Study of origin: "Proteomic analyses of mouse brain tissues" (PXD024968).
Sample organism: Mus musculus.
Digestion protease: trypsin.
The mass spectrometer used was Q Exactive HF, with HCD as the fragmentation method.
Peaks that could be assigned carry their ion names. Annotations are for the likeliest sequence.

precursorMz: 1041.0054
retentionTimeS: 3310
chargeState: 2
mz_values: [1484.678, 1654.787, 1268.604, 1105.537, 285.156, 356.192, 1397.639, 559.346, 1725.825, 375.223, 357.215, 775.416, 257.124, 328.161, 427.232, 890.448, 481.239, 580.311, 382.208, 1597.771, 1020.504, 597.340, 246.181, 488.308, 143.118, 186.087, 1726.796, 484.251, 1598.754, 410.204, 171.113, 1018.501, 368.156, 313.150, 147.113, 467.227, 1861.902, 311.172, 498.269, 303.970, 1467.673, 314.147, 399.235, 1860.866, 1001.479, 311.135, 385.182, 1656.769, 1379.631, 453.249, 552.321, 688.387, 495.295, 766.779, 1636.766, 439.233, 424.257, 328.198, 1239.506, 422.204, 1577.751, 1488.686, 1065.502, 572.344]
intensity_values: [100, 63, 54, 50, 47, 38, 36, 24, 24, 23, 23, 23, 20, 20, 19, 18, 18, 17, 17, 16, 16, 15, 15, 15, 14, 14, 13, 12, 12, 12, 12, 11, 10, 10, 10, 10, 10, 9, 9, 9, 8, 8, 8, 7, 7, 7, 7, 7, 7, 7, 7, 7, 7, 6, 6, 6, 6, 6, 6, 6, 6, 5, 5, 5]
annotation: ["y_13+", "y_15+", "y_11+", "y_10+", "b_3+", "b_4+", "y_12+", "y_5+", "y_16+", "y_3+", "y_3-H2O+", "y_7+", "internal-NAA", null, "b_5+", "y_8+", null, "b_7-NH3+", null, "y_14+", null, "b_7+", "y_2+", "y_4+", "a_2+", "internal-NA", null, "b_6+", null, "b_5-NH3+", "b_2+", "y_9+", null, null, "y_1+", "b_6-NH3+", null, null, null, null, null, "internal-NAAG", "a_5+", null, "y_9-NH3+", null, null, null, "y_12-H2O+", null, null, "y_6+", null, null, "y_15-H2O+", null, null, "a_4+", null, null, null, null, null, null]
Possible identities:
#1 AVNAAGLSEYSQDSEAIEVK | 0.99
Error: +0.1 ppm
Intensity explained: 75%
Backbone bonds with an ion: 18 of 19
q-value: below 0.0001
Protein's organism: Mus musculus